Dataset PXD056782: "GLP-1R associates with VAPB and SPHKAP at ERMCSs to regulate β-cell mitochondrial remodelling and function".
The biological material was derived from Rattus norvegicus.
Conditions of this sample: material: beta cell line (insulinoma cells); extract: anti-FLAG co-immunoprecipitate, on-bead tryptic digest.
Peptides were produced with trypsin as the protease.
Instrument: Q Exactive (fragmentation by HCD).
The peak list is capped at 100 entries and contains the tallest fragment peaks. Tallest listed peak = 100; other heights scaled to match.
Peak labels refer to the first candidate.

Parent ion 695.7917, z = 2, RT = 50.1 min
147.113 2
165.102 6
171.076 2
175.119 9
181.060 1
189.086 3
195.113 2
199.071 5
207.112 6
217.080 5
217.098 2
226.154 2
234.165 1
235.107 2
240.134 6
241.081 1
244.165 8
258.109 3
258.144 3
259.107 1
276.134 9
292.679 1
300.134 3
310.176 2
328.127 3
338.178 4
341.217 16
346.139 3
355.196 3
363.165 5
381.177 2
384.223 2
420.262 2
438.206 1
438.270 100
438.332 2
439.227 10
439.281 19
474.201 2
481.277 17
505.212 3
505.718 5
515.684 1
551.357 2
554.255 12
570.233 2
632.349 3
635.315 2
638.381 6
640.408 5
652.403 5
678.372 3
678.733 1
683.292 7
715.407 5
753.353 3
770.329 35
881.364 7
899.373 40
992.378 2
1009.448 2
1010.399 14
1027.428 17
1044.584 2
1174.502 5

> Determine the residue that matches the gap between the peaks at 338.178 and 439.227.
They sit 101.049 apart, and that matches threonine (T) (residue mass 101.048).

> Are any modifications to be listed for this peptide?
No reportable modification.

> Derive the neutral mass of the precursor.
M = (m/z − 1.00728) × 2 = 1389.569 Da.

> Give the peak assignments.
175.119 y1 | 189.086 a2 | 199.071 b2-H2O | 217.080 b2 | 338.178 y2 | 346.139 b3-H2O | 363.165 internal-SFQ | 439.227 y3 | 474.201 b4-H2O | 505.212 y8-H2O 2+ | 554.255 y4 | 683.292 y5 | 770.329 y6 | 881.364 y7-H2O | 899.373 y7 | 1010.399 y8-NH3 | 1027.428 y8 | 1174.502 y9

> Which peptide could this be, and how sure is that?
  ESFQESEDTYR: 99%

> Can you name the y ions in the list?
y1, y2, y3, y4, y5, y6, y7, y8 and y9.

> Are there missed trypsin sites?
None present.